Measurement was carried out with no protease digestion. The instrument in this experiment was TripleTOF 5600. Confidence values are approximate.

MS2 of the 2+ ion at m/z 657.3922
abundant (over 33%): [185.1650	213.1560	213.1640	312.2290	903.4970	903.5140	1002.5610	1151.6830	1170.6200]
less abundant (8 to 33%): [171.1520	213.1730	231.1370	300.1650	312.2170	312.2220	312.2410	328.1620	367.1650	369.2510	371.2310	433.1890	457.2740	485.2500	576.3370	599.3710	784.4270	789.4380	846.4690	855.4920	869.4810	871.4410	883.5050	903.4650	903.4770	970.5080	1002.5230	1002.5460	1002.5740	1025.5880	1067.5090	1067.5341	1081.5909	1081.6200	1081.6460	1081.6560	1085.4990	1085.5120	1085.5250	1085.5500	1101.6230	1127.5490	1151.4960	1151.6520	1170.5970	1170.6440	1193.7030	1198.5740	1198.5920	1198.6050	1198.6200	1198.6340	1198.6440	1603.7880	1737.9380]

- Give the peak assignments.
  a2 at 185.1650, b2 at 213.1560, b3 at 312.2290, y6 at 576.3370, y9 at 789.4380, y10 at 846.4690, y11 at 903.4970, y12 at 1002.5610, b13 at 1081.6460, y13 at 1101.6230

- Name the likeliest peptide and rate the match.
  LVVVGGGGVGKSALT (confidence 99%)

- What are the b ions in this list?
  b2, b3 and b13.

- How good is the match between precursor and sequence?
  Calculated m/z 657.3930 implies an error of -1.2 ppm.

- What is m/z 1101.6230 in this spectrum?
  At m/z 1101.6230 the ion is y13, which denotes the last 13 residues (VVGGGGVGKSALT), charge 1+.

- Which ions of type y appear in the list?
  y6, y9, y10, y11, y12 and y13.